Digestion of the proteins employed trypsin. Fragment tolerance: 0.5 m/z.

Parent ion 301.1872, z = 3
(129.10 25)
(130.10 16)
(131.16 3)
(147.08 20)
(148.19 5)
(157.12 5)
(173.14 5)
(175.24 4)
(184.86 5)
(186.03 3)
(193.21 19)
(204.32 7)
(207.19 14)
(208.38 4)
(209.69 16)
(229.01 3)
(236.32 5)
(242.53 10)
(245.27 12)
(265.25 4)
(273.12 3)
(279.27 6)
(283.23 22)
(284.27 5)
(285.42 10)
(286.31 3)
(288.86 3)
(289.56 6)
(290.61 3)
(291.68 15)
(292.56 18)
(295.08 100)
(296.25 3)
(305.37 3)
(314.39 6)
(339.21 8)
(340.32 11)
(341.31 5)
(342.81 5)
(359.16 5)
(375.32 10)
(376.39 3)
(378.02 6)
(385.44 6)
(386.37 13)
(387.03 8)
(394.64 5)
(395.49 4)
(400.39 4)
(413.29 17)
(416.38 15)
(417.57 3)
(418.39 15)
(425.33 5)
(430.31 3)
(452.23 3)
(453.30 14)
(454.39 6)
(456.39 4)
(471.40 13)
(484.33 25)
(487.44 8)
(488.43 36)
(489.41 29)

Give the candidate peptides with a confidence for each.
KNAVALSAK
P(correct): 0.99

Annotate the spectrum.
129.10 [y1-H2O], 147.08 [y1], 207.19 [b4++], 209.69 [y4++], 245.27 [y5++], 295.08 [y6++], 413.29 [b4], 418.39 [y4], 484.33 [b5]

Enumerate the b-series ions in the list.
b4 and b5.

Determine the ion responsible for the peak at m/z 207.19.
Ion: b4++. m/z: 207.19. Corresponds to the first 4 residues (KNAV), charge 2+.